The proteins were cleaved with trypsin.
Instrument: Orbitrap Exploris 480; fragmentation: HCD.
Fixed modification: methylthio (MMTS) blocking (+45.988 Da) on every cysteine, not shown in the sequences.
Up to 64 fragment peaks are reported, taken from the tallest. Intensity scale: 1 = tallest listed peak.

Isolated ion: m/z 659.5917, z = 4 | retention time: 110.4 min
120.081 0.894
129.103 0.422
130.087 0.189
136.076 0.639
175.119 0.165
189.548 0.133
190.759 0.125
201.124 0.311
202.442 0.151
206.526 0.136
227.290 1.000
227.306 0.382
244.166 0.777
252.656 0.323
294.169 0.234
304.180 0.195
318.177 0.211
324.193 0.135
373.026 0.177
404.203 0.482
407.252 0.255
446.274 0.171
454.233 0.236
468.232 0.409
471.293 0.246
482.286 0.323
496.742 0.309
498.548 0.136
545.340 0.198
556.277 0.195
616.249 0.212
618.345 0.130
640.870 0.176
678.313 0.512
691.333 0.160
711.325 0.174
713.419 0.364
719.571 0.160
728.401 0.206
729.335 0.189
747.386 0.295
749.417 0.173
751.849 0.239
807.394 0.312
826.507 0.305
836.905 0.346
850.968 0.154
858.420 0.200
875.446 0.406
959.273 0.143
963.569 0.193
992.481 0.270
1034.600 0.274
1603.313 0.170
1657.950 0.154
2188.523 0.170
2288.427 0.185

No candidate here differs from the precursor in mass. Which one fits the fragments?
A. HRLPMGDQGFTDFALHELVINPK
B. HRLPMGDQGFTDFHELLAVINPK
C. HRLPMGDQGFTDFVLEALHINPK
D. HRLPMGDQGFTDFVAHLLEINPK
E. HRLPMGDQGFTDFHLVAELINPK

Best fit: D
How many b and y ions match? 15 for A, 15 for B, 16 for C, 20 for D and 16 for E.

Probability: 0.99
Fragment annotation: {"244.166": "y2", "471.293": "y4", "713.419": "y6", "826.507": "y7", "963.569": "y8", "482.286": "y8++", "1034.600": "y9", "640.870": "y11++", "294.169": "b2", "407.252": "b3", "252.656": "b4++", "318.177": "b5++", "807.394": "b7", "404.203": "b7++", "468.232": "b8++", "992.481": "b9", "496.742": "b9++", "678.313": "b12++", "751.849": "b13++", "836.905": "b15++", "129.103": "y1-H2O", "130.087": "y1-NH3", "454.233": "EINP internal", "120.081": "F immonium"}